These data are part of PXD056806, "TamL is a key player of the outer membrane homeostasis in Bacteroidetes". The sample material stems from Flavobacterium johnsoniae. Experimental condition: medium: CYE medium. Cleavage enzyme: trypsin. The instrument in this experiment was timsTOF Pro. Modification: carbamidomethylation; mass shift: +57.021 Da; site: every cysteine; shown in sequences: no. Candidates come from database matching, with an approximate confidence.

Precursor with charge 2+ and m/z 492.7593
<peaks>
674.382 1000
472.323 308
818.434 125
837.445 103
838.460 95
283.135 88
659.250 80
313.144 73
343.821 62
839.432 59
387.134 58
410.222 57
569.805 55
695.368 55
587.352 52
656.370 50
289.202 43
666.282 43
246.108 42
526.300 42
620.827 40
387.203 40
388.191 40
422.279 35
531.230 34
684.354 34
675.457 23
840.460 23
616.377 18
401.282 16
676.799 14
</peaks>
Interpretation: FYSDAIIR
Confidence: confident
Modifications: none; Chemical formula: C46H69N11O13; Mass error: -3.6 ppm; Intensity explained: 56%; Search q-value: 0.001; Organism: Flavobacterium johnsoniae
Peak annotations: 472.323 is y4 | 587.352 is y5 | 674.382 is y6 | 837.445 is y7 | 656.370 is y6-H2O | 410.222 is y7-H2O++